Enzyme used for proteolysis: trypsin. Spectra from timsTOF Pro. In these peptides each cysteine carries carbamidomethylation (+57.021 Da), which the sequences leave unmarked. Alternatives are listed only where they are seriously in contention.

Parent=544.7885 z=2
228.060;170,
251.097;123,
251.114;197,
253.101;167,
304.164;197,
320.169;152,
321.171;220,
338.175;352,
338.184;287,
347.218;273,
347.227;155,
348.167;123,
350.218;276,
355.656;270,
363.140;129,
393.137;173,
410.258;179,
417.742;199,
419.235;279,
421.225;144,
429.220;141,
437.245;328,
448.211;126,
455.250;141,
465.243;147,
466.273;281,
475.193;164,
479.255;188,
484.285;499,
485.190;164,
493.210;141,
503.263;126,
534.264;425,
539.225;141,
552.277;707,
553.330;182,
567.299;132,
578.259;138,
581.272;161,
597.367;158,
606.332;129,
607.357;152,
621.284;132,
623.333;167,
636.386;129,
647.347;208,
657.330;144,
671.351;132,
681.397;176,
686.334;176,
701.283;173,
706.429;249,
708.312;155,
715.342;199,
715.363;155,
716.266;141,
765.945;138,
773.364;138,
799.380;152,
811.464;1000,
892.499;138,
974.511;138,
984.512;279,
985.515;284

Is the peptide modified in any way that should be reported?
None to report.

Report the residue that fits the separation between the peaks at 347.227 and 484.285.
Measured gap 137.058 versus residue mass 137.059: a match to histidine (H).

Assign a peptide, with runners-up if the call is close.
NYDVLHSIK - confident

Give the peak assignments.
347.227: y3
393.137: b3
466.273: y4-H2O
479.255: y8-NH3++
484.285: y4
597.367: y5
811.464: y7

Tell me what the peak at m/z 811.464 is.
Ion y7 is the peak at m/z 811.464: the last 7 residues (DVLHSIK), charge 1+.

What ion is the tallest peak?
The signal at m/z 811.464 corresponds to y7, namely the last 7 residues (DVLHSIK), charge 1+.

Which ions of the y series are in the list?
y3, y4, y5 and y7.